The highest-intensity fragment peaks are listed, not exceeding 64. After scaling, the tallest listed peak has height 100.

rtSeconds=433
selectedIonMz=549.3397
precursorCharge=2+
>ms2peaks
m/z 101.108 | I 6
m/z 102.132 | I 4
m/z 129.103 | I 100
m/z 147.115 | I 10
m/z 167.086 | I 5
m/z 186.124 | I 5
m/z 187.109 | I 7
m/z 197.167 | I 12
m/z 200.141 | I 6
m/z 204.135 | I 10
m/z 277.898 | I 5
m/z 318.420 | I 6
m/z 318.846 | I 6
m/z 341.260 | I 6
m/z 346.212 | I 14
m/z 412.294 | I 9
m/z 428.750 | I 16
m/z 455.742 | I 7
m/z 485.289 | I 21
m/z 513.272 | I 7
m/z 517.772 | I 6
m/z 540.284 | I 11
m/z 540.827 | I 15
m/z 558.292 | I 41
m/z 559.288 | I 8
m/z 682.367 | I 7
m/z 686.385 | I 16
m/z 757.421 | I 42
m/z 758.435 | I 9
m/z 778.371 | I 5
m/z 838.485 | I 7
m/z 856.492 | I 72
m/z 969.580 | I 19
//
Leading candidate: KIVAKPDAAGK
Certainty: high
Modifications: none | Elemental formula: C49H88N14O14 | Monoisotopic mass: 1096.6604 Da | Error: +4.0 ppm | Explained intensity: 83% | Bond coverage: 8 of 10 | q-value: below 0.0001 | Precursor neutral mass: 1096.665 Da
Explained peaks: {"101.108": "a_1", "129.103": "y_1-18", "147.115": "y_1", "186.124": "y_2-18", "187.109": "y_2-17", "200.141": "int(AK)", "204.135": "y_2", "341.260": "b_3", "346.212": "y_4", "412.294": "b_4", "428.750": "y_9^2+", "485.289": "y_10^2+", "540.284": "y_6-18", "540.827": "parent-17^2+", "558.292": "y_6", "686.385": "y_7", "757.421": "y_8", "838.485": "y_9-18", "856.492": "y_9", "969.580": "y_10"}

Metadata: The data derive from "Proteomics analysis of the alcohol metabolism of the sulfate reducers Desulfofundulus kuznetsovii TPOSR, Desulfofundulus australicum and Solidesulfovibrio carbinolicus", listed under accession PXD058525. Sample details: material: cells; genotype: wild type; treatment: electron donor: methanol; dose: 20 mM; medium: sulfate basal medium with cobalt and vitamin B12; time: mid-exponential phase. The peptides result from digestion with trypsin. The mass spectrometer used was Orbitrap Exploris 480, with HCD as the fragmentation method.